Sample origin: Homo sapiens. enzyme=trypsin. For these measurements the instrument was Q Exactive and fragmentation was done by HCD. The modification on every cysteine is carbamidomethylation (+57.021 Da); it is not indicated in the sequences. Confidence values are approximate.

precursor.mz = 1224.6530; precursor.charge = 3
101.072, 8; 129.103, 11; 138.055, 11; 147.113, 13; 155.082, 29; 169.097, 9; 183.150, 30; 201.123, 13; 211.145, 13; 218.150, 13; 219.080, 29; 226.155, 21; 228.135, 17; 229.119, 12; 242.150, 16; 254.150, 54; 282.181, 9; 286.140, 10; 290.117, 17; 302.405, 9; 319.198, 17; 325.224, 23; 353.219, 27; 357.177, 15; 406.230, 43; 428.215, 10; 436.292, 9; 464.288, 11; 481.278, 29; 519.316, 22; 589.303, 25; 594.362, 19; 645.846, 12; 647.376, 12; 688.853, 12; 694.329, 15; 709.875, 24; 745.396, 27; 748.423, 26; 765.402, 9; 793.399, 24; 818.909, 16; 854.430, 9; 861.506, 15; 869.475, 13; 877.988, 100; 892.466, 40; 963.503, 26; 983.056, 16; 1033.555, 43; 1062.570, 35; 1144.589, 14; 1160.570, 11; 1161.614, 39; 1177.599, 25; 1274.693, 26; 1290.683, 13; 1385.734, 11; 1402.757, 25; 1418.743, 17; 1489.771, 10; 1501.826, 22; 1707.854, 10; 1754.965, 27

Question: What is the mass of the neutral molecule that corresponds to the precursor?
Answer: It comes to 3670.937 Da, via (m/z − 1.00728) × 3.

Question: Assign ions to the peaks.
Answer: 147.113 [y1], 218.150 [y2], 319.198 [y3], 406.230 [y4], 519.316 [y5], 647.376 [y6], 748.423 [y7], 861.506 [y8], 1033.555 [y10], 1161.614 [y11], 1274.693 [y12], 1402.757 [y13], 1501.826 [y14], 1754.965 [y17], 877.988 [y17^2], 983.056 [y19^2], 228.135 [b3], 694.329 [b8], 793.399 [b9], 892.466 [b10], 963.503 [b11], 1062.570 [b12], 1177.599 [b13], 589.303 [b13^2], 1290.683 [b14], 645.846 [b14^2], 1418.743 [b15], 709.875 [b15^2], 1489.771 [b16], 745.396 [b16^2], 818.909 [b17^2], 1707.854 [b18], 854.430 [b18^2], 129.103 [y1-18], 201.123 [y2-17], 1144.589 [y11-17], 1385.734 [y13-17], 869.475 [y17-17^2], 1160.570 [b13-17], 765.402 [a9], 155.082 [int PG], 169.097 [int AP], 183.150 [int PL-28], 211.145 [int PL], 219.080 [int AM[+15.9949]], 229.119 [int DL], 242.150 [int LQ], 254.150 [int PGV], 282.181 [int APL], 286.140 [int AVD], 290.117 [int AM[+15.9949]A], 353.219 [int PGVV], 357.177 [int DLQ], 428.215 [int DLQA], 464.288 [int PLPGV], 481.278 [int PGVVQ], 594.362 [int PGVVQI], 101.072 [Q immonium]

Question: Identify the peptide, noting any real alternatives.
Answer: {"IGGQGSGHVVAVDLQAM[+15.9949]APLPGVVQIQGDITQLSTAK": "99%"}

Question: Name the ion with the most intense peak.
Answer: Ion: y17^2. m/z: 877.988. Corresponds to the last 17 residues (PGVVQIQGDITQLSTAK), charge 2+.